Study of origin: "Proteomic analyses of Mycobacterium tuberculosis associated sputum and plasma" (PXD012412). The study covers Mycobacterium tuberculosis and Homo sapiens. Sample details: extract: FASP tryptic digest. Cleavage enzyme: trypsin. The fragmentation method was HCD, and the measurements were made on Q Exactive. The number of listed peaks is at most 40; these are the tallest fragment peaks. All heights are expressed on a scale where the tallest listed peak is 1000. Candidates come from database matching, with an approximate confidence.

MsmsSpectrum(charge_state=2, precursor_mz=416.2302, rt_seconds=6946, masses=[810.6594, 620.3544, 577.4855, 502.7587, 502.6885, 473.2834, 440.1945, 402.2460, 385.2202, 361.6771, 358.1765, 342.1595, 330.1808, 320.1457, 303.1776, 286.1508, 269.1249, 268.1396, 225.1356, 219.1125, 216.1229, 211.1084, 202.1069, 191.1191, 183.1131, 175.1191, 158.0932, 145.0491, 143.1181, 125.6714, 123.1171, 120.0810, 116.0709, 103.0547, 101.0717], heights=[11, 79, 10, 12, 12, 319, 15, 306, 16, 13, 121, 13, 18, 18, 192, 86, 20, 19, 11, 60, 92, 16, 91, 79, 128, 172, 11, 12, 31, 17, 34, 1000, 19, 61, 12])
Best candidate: MQVAVQR (confident)
Modified residues: none | Elemental formula: C34H62N12O10S | Mass error: +3.1 ppm | Explained intensity: 36% | Source protein: Uncharacterized protein (ERS007739_01038, A0A916L966) | Protein positions: 1-7 | Species: Mycobacterium tuberculosis | Measured neutral mass: 830.446 Da | Order taken from the database: M1-V3
Peak identities: 473.2834 = y4+, 402.2460 = y3+, 303.1776 = y2+, 175.1191 = y1+, 286.1508 = y2-NH3+, 385.2202 = y3-NH3+, 101.0717 = imm(Q), 158.0932 = y1-NH3+